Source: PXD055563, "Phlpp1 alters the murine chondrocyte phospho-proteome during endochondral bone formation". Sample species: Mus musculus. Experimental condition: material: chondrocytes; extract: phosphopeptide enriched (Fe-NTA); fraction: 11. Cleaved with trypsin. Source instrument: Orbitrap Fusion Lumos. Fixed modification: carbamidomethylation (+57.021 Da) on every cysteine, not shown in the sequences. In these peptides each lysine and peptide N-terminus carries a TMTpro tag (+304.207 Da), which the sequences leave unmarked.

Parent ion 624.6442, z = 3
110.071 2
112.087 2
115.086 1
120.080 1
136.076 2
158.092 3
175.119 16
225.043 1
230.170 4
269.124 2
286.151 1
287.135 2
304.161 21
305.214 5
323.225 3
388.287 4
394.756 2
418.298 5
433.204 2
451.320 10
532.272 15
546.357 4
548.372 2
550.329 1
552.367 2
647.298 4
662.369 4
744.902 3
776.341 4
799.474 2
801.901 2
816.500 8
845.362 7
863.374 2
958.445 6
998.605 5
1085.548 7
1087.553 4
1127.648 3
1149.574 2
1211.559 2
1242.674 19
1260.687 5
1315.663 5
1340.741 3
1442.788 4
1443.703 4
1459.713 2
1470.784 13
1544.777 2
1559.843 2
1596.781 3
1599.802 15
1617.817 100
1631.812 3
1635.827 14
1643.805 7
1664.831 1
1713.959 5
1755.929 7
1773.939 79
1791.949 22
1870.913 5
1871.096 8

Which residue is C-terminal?
Residue: arginine (R).

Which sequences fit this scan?
LQNRIS(ph)EDVEER [almost certain, 99%]

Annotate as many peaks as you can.
mz,ion
175.12,y1
304.16,y2
433.20,y3
532.27,y4
647.30,y5
776.34,y6
418.30,b1
546.36,b2
816.50,b4
158.09,y1-NH3
286.15,y2-H2O
287.14,y2-NH3
845.36,y7-H3PO4
958.45,y8-H3PO4
799.47,b4-NH3
998.61,b6-H3PO4
1127.65,b7-H3PO4
1242.67,b8-H3PO4
1470.78,b10-H3PO4
112.09,imm. R-NH3
305.21,tag ion

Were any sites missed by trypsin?
The enzyme failed to cut after R4, giving a count of 1.

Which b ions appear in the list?
b1, b2 and b4.

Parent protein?
Microfibrillar-associated protein 1A (Mfap1a, C0HKD8), residues 89 to 100.

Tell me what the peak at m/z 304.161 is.
The annotation at m/z 304.161 is y2, which stands for the last 2 residues (ER), charge 1+.